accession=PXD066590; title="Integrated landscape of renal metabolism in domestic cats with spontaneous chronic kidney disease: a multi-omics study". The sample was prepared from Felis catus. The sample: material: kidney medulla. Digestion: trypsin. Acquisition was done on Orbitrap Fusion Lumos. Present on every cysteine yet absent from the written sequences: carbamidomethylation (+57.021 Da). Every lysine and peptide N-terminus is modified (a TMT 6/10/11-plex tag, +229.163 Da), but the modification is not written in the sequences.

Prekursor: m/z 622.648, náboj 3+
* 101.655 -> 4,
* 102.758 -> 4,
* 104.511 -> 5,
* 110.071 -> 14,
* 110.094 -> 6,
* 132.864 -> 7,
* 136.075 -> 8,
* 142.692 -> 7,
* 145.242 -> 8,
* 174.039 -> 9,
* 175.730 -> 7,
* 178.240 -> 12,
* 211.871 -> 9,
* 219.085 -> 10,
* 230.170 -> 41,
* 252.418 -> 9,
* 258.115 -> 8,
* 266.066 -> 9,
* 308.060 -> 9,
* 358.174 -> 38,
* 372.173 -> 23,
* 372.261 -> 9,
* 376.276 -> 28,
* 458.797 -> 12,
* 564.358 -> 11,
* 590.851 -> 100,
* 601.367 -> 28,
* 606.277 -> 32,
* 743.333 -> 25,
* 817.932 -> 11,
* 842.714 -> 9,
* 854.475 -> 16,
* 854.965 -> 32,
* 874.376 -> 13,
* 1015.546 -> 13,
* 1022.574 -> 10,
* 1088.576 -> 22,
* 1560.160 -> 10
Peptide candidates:
#1 TCDHMPALM(+15.99)STK	0.90
PTMs: oxidation on M9
Theoretical neutral mass: 1864.9251 Da
Matched intensity: 30%
Precursor neutral mass: 1864.922 Da
Residues whose order the peaks leave open: T1-D3, P6-M9, S10-T11
Fragment matches: whole tag = 230.170, b3+ = 606.277, y1+ = 376.276, b4+ = 743.333, b4++ = 372.173, immonium H = 110.071, b5+ = 874.376, y3+ = 564.358